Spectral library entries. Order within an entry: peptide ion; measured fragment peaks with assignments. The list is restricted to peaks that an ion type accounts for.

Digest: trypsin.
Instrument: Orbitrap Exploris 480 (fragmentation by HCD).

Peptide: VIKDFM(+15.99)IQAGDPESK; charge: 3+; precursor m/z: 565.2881
(101.071,396) <imm Q>
(102.055,142) <imm E>
(120.081,633) <imm F>
(129.102,999) <y1-H2O+>
(130.086,230) <y1-NH3+>
(147.113,590) <y1+>
(173.092,447) <y3-H2O++>
(185.164,572) <a2+>
(213.159,211) <b2+>
(234.145,250) <y2+>
(375.697,137) <b6++>
(460.240,602) <y4+>
(632.285,231) <y6+>
(686.386,140) <b6-CH4SO+>
(703.324,507) <y7+>
(722.349,135) <b13-NH3++>
(741.352,128) <y13++>
(750.387,306) <b6+>
(814.359,188) <y8-NH3+>
(831.384,107) <y8+>
Chance of being right: 0.99

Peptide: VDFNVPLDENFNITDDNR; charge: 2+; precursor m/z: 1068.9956
(120.081,95) <imm F>
(175.119,27) <y1+>
(183.148,22) <int. PL-CO>
(186.124,52) <int. NV-CO>
(211.143,16) <int. PL>
(214.118,50) <int. NV>
(215.102,61) <b2+>
(234.124,18) <int. FN-CO>
(262.119,164) <int. FN>
(289.162,118) <y2+>
(326.169,23) <int. PLD>
(361.186,48) <int. FNV>
(362.168,64) <b3+>
(377.145,127) <int. DFN>
(404.188,56) <y3+>
(448.219,71) <a4+>
(455.215,18) <int. PLDE>
(458.201,19) <b4-H2O+>
(459.189,28) <b4-NH3+>
(476.213,407) <b4+>
(519.213,30) <y4+>
(547.287,116) <a5+>
(558.250,56) <b5-NH3+>
(575.282,233) <b5+>
(620.263,134) <y5+>
(672.327,12) <b6+>
(716.327,18) <y6-NH3+>
(733.343,40) <y6+>
(773.346,21) <y13-NH3++>
(781.857,172) <y13++>
(782.357,191) <y13++ 13C>
(830.369,19) <y7-NH3+>
(847.387,66) <y7+>
(994.454,42) <y8+>
(1108.498,68) <y9+>
(1219.522,14) <y10-H2O+>
(1237.540,84) <y10+>
(1352.573,78) <y11+>
(1544.710,25) <y13-H2O+>
(1545.683,68) <y13-NH3+>
(1562.707,999) <y13+>
(1661.789,32) <y14+>
Chance of being right: 0.99

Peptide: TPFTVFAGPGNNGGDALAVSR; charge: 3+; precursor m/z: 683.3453
(120.081,623) <imm F>
(171.113,256) <a2+>
(175.119,358) <y1+>
(199.108,165) <b2+>
(262.151,355) <y2+>
(269.124,176) <int. PGN>
(328.164,170) <b3-H2O+>
(346.178,179) <b3+>
(348.191,262) <int. FTV>
(361.219,363) <y3+>
(429.212,157) <b4-H2O+>
(432.256,999) <y4+>
(447.220,148) <b4+>
(528.282,271) <b5-H2O+>
(545.342,589) <y5+>
(605.794,284) <y13-NH3++>
(614.306,296) <y13++>
(616.380,556) <y6+>
(665.361,190) <a6+>
(693.360,295) <b6+>
(731.404,436) <y7+>
(746.388,203) <b7-H2O+>
(764.395,302) <b7+>
(788.425,591) <y8+>
(803.410,375) <b8-H2O+>
(821.418,439) <b8+>
(845.446,945) <y9+>
(942.470,214) <y10-NH3+>
(959.490,421) <y10+>
(975.500,163) <b10+>
(1130.554,148) <y12+>
Chance of being right: 0.99

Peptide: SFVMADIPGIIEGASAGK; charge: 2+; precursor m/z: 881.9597
(102.055,31) <imm E>
(120.080,28) <imm F>
(129.102,33) <y1-H2O+>
(147.112,35) <y1+>
(207.112,89) <a2+>
(216.097,29) <int. GAS>
(229.118,37) <int. DI>
(230.113,31) <int. ASA>
(235.107,260) <b2+>
(258.109,27) <int. EGA>
(318.111,90) <int. MAD>
(334.176,259) <b3+>
(362.204,36) <y4+>
(371.191,58) <int. IEGA>
(417.179,73) <int. VMAD>
(465.216,53) <b4+>
(490.262,70) <y6+>
(518.238,28) <b5-H2O+>
(536.253,45) <b5+>
(619.303,70) <y7+>
(633.264,43) <b6-H2O+>
(651.280,130) <b6+>
(732.389,63) <y8+>
(764.361,44) <b7+>
(902.493,45) <y10+>
(981.527,27) <y11-H2O+>
(999.545,999) <y11+>
(1112.628,92) <y12+>
(1227.657,167) <y13+>
(1298.693,141) <y14+>
(1429.735,100) <y15+>
Chance of being right: 0.99